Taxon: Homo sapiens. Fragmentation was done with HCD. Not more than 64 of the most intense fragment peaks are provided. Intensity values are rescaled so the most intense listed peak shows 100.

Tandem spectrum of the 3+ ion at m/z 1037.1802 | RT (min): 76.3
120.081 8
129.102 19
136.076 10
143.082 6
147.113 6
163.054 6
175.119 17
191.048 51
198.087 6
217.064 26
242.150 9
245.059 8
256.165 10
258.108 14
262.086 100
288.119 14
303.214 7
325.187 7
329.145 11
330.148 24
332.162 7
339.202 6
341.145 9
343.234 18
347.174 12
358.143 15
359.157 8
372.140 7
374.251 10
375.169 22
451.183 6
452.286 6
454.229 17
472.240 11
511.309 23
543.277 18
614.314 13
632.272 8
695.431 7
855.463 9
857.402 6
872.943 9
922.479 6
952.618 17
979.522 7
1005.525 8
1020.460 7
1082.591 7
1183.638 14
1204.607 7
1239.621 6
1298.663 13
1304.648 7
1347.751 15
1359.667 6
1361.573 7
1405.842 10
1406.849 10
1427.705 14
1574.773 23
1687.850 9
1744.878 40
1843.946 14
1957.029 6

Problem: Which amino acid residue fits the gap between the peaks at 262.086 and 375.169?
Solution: Gap: 113.083 | Match: leucine or isoleucine (L/I) | Residue mass: 113.084

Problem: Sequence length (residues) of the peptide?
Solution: It contains 27 residues.

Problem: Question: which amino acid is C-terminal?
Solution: R = arginine.

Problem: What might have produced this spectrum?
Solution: [+43.0058]-M[+15.9949]ALQEASEAYLVGLFEDTNLC[+57.0215]AIHAKR
Confidence in the match: almost certain
Lower-ranked matches: -

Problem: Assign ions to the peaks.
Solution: 262.086: b2 | 191.048: b1 | 1744.878: y15 | 511.309: y4 | 1574.773: y13 | 375.169: b3 | 175.119: y1 | 1843.946: y16 | 288.119: int. EAS | 1183.638: y10 | 258.108: int. QE | 1427.705: y12 | 1298.663: y11 | 347.174: a3 | 329.145: int. QEA | 374.251: y3 | 136.076: imm(Y) | 1687.850: y14 | 855.463: y7 | 872.943: y15++ | 242.150: int. LQ | 120.081: imm(F) | 359.157: int. ASEA | 632.272: b5 | 695.431: y6 | 303.214: y2 | 1082.591: y9 | 922.479: y16++ | 1957.029: y17 | 163.054: a1 | 1239.621: y22++ | 198.087: b2-CH4SO | 1359.667: y24-NH3++ | 451.183: int. SEAY

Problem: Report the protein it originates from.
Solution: Histone H3.2 (H3C15, Q71DI3), residues 91 to 117.

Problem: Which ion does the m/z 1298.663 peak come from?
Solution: The peak at m/z 1298.663 belongs to y11, i.e. the last 11 residues (DTNLCAIHAKR), charge 1+.

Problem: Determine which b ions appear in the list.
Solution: b1, b2, b3 and b5.

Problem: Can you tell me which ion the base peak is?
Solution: m/z 262.086 = b2; the first 2 residues (MA), charge 1+.